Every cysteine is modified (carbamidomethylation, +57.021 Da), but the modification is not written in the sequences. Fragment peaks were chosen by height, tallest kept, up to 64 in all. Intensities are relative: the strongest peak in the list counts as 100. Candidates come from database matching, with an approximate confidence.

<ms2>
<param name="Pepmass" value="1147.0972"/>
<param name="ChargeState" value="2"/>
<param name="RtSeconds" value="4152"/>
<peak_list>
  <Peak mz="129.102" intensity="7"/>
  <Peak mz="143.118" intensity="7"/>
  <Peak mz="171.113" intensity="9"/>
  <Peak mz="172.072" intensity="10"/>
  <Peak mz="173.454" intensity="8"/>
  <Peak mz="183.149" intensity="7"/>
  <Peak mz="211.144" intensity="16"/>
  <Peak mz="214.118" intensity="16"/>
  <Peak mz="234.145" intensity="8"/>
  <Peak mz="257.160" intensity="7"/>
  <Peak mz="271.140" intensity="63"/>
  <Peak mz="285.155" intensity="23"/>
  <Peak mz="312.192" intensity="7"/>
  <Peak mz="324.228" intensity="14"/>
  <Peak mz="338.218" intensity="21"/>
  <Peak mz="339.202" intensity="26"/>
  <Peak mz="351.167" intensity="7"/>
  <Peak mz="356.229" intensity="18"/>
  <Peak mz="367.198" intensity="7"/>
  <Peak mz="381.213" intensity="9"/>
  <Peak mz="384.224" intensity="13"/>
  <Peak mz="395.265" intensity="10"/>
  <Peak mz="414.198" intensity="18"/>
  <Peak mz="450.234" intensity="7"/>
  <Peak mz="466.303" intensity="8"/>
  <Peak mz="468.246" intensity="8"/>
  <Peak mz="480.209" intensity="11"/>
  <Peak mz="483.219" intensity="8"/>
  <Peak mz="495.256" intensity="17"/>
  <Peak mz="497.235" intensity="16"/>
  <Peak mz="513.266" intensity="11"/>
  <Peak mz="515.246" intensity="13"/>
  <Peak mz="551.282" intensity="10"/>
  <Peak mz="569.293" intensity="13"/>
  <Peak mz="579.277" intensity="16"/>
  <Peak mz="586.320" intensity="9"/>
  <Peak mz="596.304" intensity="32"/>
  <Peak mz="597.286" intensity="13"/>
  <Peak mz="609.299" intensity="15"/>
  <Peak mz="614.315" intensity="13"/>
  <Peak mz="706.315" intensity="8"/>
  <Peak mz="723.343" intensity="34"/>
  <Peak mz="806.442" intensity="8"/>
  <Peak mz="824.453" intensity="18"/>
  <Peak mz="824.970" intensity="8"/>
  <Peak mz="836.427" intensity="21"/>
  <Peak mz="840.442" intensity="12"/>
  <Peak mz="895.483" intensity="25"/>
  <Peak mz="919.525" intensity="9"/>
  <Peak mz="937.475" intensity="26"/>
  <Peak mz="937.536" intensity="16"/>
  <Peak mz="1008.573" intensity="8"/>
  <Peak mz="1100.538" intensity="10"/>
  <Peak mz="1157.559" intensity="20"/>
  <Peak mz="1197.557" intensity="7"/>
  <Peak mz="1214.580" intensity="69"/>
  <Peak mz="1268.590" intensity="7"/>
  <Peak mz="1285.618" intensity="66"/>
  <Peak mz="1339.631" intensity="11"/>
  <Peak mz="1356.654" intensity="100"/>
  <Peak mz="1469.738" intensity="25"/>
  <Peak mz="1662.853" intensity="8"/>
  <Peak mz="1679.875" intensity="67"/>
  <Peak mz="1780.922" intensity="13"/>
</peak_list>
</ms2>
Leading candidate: VNGIETPLIAAGGYTLNNNFSK (very high)
PTMs: none
Intensity explained: 82%
Bond coverage: 18 of 21
Protein: Methyl-accepting chemotaxis protein (SMUL_0302, A0AA86AJU1)
Position in protein: 89-110
Neutral mass: 2292.180 Da
Order taken from the database: V1-N2, P7-L8, S21-K22
Fragment matches:
* 234.145 = y2 +SK
* 381.213 = y3 +F
* 495.256 = y4 +N
* 609.299 = y5 +N
* 723.343 = y6 +N
* 836.427 = y7 +L
* 937.475 = y8 +T
* 1100.538 = y9 +Y
* 1157.559 = y10 +G
* 1214.580 = y11 +G
* 1285.618 = y12 +A
* 1356.654 = y13 +A
* 1469.738 = y14 +I
* 1679.875 = y16 +PL
* 840.442 = y16++
* 1780.922 = y17 +T
* 214.118 = b2 +VN
* 271.140 = b3 +G
* 384.224 = b4 +I
* 513.266 = b5 +E
* 614.315 = b6 +T
* 824.453 = b8 +PL
* 937.536 = b9 +I
* 1008.573 = b10 +A
* 129.102 = y1-H2O
* 706.315 = y6-NH3
* 1197.557 = y11-NH3
* 1268.590 = y12-NH3
* 1339.631 = y13-NH3
* 1662.853 = y16-NH3
* 367.198 = b4-NH3
* 596.304 = b6-H2O
* 597.286 = b6-NH3
* 806.442 = b8-H2O
* 919.525 = b9-H2O
* 356.229 = a4
* 586.320 = a6
* 143.118 = internal GI-CO
* 171.113 = internal GI
* 172.072 = internal NG
* 183.149 = internal PL-CO
* 211.144 = internal PL
* 285.155 = internal NGI
* 312.192 = internal TPL
* 324.228 = internal PLI
* 395.265 = internal PLIA
* 414.198 = internal NGIE
* 466.303 = internal PLIAA

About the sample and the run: Species listed for the study: Sulfurospirillum multivorans and Sulfurospirillum cavolei NBRC 109482. The sample: material: cells; extract: crude extract, short SDS gel cleanup. Protein digestion was performed with trypsin. Fragment spectra were generated by HCD and measured on Orbitrap Fusion.